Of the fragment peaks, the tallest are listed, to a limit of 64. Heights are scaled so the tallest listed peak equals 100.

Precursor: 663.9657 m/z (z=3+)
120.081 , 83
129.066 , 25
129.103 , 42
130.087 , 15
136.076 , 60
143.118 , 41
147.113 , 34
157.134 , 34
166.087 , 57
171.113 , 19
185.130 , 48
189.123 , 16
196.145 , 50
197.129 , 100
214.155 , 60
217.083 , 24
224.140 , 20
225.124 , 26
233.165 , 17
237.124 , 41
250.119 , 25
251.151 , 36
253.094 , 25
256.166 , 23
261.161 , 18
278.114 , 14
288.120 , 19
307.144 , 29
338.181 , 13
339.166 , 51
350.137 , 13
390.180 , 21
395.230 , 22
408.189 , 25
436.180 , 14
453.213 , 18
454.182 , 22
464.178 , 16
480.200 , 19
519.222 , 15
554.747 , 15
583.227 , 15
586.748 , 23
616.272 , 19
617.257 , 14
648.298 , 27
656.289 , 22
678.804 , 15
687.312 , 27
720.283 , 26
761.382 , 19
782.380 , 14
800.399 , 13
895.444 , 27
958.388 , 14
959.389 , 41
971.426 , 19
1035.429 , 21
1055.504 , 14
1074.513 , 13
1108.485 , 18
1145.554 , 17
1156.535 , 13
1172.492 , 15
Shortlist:
1) QLNYDAIHDTVHEM(+15.99)C(+57.02)K	0.99
Mods: oxidation on M14 and carbamidomethylation on C15; Bond coverage: 8 of 15; Precursor neutral mass: 1988.875 Da; Order not shown by the fragments: Q1-D5, A6-I7, D9-V11
Annotation:
147.113  y1 +K
307.144  y2 +C(+57.02)
454.182  y3 +M(+15.99)
583.227  y4 +E
720.283  y5 +H
1035.429  y8 +DTV
1172.492  y9 +H
586.748  y9^2
678.804  y11^2 +AI
129.103  y1-H2O
130.087  y1-NH3
390.180  y3-CH4SO
519.222  y4-CH4SO
656.289  y5-CH4SO
971.426  y8-CH4SO
1108.485  y9-CH4SO
554.747  y9-CH4SO^2
224.140  b2-H2O
225.124  b2-NH3
338.181  b3-H2O
339.166  b3-NH3
616.272  b5-H2O
617.257  b5-NH3
687.312  b6-H2O
800.399  b7-H2O
214.155  a2
350.137  int YDA
453.213  int HDTV
464.178  int NYDA
136.076  imm Y

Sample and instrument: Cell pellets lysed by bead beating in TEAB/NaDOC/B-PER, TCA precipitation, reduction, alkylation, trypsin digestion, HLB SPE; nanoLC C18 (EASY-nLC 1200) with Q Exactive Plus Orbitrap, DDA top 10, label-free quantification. Sample conditions: organism: Clostridium kluyveri-dominated enrichment culture; material: cell pellet; medium: mineral medium. Peptides were generated by digestion with trypsin. Fragmentation used: HCD.